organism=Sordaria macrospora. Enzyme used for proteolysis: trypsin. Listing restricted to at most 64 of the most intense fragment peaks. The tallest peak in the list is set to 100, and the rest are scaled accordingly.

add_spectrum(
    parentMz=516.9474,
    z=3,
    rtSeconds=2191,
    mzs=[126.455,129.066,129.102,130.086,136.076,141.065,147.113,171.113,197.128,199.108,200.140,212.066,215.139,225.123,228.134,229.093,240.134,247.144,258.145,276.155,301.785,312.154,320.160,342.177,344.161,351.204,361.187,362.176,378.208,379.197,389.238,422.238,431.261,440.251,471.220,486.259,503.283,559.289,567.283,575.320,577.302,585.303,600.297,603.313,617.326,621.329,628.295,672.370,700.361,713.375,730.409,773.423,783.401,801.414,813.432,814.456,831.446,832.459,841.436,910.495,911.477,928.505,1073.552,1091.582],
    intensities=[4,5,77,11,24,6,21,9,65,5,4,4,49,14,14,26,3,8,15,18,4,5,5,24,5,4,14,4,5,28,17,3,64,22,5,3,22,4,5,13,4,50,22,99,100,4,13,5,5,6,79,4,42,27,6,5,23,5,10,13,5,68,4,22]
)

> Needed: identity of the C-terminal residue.
Lysine (K)

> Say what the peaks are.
{"y1 +K": 147.113, "y2 +E": 276.155, "y3 +L": 389.238, "y4 +N": 503.283, "y5 +N": 617.326, "y6 +L": 730.409, "y7 +T": 831.446, "y8 +P": 928.505, "y9 +Y": 1091.582, "b5": 621.329, "y1-H2O": 129.102, "y1-NH3": 130.086, "y2-H2O": 258.145, "y4-NH3": 486.259, "y5-NH3": 600.297, "y6-NH3": 713.375, "y7-H2O": 813.432, "y8-H2O": 910.495, "y8-NH3": 911.477, "y9-H2O": 1073.552, "b2-H2O": 225.123, "b3-H2O": 312.154, "b4-H2O": 440.251, "b5-H2O": 603.313, "b6-H2O": 700.361, "b7-H2O": 801.414, "a2": 215.139, "internal PT-CO": 171.113, "internal PT": 199.108, "internal LN-CO": 200.140, "internal LN": 228.134, "internal NN": 229.093, "internal LNN": 342.177, "internal SKY-H2O": 361.187, "internal SKY": 379.197, "internal NNLE": 471.220, "immonium Y": 136.076}

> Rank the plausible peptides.
1. ELSKYPTLNNLEK [0.99]

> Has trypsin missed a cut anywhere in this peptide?
Missed cleavages: 1; C-terminal to K4.

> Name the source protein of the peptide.
Protein YOP1 (SMACR_06633, A0A8S8ZLR5), residues 18 to 30.